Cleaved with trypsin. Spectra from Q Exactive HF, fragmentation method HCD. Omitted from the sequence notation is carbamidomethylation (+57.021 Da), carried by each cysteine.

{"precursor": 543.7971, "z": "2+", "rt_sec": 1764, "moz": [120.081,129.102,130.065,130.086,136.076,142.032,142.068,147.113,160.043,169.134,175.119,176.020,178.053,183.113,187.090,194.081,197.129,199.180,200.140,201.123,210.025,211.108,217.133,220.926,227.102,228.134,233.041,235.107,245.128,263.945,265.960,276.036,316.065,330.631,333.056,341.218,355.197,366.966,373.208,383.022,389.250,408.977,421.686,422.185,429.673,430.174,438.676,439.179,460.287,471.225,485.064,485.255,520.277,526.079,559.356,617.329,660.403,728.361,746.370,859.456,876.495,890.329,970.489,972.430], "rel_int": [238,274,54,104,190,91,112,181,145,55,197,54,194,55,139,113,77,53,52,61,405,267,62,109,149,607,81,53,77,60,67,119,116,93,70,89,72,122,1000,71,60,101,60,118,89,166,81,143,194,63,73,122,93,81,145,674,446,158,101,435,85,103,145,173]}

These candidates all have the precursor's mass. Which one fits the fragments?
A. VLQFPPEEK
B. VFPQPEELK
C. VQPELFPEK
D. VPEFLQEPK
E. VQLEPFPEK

Answer: E, VQLEPFPEK. Looking at matched b and y ions, we get 3 for A, 1 for B, 5 for C, 3 for D and 8 for E.

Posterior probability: 0.99
Ions assigned:
y1+ 147.113
y3+ 373.208
y4+ 520.277
y5+ 617.329
y6+ 746.370
y7+ 859.456
b2+ 228.134
b3+ 341.218
y1-H2O+ 129.102
y1-NH3+ 130.086
y3-H2O+ 355.197
y6-H2O+ 728.361
y8-NH3+ 970.489
y8-H2O++ 485.255
b2-NH3+ 211.108
a2+ 200.140
int. PF-CO 217.133
int. EP 227.102
int. PF 245.128
int. EPFP 471.225
imm(F) 120.081